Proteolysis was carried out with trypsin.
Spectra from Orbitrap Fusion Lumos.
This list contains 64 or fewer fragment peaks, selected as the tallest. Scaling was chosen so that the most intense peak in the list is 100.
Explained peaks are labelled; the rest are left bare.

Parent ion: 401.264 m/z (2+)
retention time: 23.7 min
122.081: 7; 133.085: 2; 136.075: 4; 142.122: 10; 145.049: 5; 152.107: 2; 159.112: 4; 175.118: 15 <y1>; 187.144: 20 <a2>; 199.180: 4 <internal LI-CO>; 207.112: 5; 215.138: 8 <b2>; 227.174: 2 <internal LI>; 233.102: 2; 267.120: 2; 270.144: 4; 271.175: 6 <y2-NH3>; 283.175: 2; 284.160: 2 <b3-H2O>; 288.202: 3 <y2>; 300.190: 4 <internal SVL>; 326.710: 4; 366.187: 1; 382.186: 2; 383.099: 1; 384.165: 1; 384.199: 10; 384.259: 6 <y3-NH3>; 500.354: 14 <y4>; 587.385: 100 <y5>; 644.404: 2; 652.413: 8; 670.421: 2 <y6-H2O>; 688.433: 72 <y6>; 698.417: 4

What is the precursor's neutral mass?
That works out to 800.513 Da: (m/z − 1.00728) × 2.

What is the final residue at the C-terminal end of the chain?
Arginine, symbol R.

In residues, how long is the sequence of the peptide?
Number of residues: 7.

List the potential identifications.
ITSVLIR (99%)

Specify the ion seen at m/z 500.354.
Peak at m/z 500.354, assigned y4: the last 4 residues (VLIR), charge 1+.

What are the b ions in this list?
b2.

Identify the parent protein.
Uncharacterized protein (SS50377_20112, A0A9P8LYL9), residues 1306 to 1312; number of other genes with the same peptide: 1.